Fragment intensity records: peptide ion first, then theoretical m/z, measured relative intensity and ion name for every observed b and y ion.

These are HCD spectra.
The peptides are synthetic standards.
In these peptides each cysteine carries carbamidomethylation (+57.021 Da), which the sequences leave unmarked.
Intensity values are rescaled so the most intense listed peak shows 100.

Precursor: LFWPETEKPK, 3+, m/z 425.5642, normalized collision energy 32
147.113 8 y1
244.166 40 y2
261.160 14 b2
301.679 2 y5²⁺
366.200 1 y6²⁺
372.261 18 y3
414.727 83 y7²⁺
447.239 3 b3
501.303 9 y4
507.766 10 y8²⁺
544.292 5 b4
602.351 43 y5
731.393 31 y6
828.446 100 y7

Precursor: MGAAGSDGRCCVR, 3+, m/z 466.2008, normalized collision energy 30
175.119 4 y1
189.069 12 b2
260.106 7 b3
274.187 1 y2
331.143 1 b4
388.165 1 b5
404.189 21 y6²⁺
434.218 1 y3
461.703 1 y7²⁺
505.219 2 y8²⁺
533.729 19 y9²⁺
569.248 26 y10²⁺
594.249 2 y4
604.767 25 y11²⁺
633.277 100 y12²⁺

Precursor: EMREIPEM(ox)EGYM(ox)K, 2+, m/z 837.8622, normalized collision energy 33
147.113 25 y1
294.148 28 y2
417.191 13 b3
457.212 16 y3
514.233 17 y4
516.728 13 b8²⁺
546.234 22 b4
609.760 15 b10²⁺
643.276 15 y5
659.318 100 b5
773.341 28 y12²⁺
885.413 37 b7
1016.406 25 y8
1218.513 20 b10
1381.576 25 b11